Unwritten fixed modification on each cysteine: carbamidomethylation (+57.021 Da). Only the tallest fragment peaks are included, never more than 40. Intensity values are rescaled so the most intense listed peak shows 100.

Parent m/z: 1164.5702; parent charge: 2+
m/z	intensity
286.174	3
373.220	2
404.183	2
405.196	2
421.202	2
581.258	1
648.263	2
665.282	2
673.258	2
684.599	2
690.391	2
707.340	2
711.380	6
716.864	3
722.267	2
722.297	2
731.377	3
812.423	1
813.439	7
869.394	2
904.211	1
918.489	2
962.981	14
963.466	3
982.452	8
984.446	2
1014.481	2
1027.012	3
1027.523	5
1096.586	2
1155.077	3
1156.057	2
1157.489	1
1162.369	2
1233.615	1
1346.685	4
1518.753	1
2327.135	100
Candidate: SSTPEYGFLPTTEPMGFLPTR (probable)
PTMs: none
Precursor error: +4.9 ppm
Backbone bonds with an ion: 7 of 20
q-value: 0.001
Source protein: Amidase family protein (CCNA_01384, A0A0H3C7T1)
Position in protein: 146-166
Organism: Caulobacter vibrioides
Stretches of unproven order: S1-T3, P4-Y6, F8-L9, P10-E13, P14-M15, G16-L18, P19-R21
Fragment matches:
* 982.452 = b9
* 1346.685 = y12
* 1027.012 = y18 2+
* 373.220 = y3
* 1156.057 = prec-NH3 2+
* 722.297 = b7
* 665.282 = b6
* 918.489 = y8
* 690.391 = y6

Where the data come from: This sample is of Caulobacter vibrioides NA1000 origin. Periplasmic/OM extraction with Zwittergent, FASP digestion with trypsin or trypsin/Glu-C, nanoElute C18 column, timsTOF Pro PASEF, Mascot search. Sample details: strain: NA1000; medium: PYE. The enzyme used for digestion was trypsin. Source instrument: timsTOF Pro.